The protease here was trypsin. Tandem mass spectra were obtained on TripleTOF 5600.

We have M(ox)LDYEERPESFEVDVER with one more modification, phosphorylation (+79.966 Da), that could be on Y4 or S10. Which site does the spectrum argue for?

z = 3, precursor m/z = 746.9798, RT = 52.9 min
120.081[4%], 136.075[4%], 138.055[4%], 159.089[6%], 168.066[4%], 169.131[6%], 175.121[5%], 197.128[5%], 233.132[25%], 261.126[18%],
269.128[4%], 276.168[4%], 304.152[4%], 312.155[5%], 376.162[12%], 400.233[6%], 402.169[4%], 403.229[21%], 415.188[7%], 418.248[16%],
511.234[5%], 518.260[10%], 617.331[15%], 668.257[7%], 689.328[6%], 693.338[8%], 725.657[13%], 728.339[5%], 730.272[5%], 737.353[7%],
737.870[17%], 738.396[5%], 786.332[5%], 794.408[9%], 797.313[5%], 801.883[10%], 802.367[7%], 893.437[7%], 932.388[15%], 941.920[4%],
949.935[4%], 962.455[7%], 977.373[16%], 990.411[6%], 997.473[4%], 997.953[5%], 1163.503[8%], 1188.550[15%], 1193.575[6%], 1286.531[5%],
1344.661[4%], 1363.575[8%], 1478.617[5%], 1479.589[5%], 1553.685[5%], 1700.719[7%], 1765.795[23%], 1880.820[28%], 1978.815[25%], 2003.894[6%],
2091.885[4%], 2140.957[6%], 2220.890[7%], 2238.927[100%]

The peptide is M(ox)LDYEERPES(ph)FEVDVER, with the modification on S10. The modification must be on S10, not on Y4, to fit b5 at 668.257, y12++ at 786.332 and y13 at 1700.719.

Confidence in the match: high, 99%
Matched peaks: [(120.08, "immonium F"), (136.08, "immonium Y"), (175.12, "y1"), (197.13, "b2-CH4SO"), (233.13, "a2"), (261.13, "b2"), (312.16, "b3-CH4SO"), (403.23, "y3"), (518.26, "y4"), (617.33, "y5"), (668.26, "b5"), (737.35, "y12-H3PO4++"), (786.33, "y12++"), (797.31, "b6"), (801.88, "y13-H3PO4++"), (893.44, "y7"), (932.39, "y14++"), (962.46, "y8-H3PO4"), (997.47, "y16-H3PO4++"), (1188.55, "y10-H3PO4"), (1286.53, "y10"), (1344.66, "y11-H3PO4"), (1553.69, "y12-H2O"), (1700.72, "y13"), (1765.80, "y14-H3PO4"), (1880.82, "y15-H3PO4"), (1978.82, "y15"), (2091.89, "y16"), (2238.93, "parent")]